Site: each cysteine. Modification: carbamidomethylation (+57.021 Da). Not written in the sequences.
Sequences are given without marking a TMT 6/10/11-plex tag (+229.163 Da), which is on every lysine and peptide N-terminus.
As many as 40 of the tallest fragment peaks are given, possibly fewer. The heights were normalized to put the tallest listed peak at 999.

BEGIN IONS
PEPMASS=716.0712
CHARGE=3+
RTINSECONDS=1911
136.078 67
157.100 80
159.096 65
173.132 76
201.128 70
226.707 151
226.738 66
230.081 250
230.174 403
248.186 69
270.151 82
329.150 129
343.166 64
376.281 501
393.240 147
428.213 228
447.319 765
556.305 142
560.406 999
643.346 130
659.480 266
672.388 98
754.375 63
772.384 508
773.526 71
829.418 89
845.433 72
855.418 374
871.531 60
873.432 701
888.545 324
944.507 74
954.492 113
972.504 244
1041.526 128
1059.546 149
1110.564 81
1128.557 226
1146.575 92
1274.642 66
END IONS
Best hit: YYSETVSSLNNVLAK [confident]
Mods: only the fixed ones
Precursor error: +9.0 ppm
Cleavages seen: 13 of 14
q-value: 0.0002
Order taken from the database: L9-N10
Marked peaks: imm Y 136.078, int. TV-28 173.132, int. TV 201.128, cleaved tag 230.174, y(1) 376.281, b(1) 393.240, y(2) 447.319, b(2) 556.305, y(3) 560.406, b(3) 643.346, y(4) 659.480, b(4)-18 754.375, b(4) 772.384, y(5) 773.526, a(5) 845.433, b(5)-18 855.418, b(5) 873.432, a(6) 944.507, b(6)-18 954.492, b(6) 972.504, b(7)-18 1041.526, b(7) 1059.546, b(8)-18 1128.557, b(8) 1146.575

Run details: Derived from Arabidopsis thaliana. Whole 9-day-old seedlings treated 12 h with 5 µg/mL tunicamycin or untreated; urea lysis, TCA precipitation, trypsin digestion, TMT labelling, high-pH reverse-phase fractionation, nanoLC-MS/MS on Q Exactive Plus. Experimental condition: material: whole seedlings. The enzyme used for digestion was trypsin. The technique used to fragment the peptides was HCD.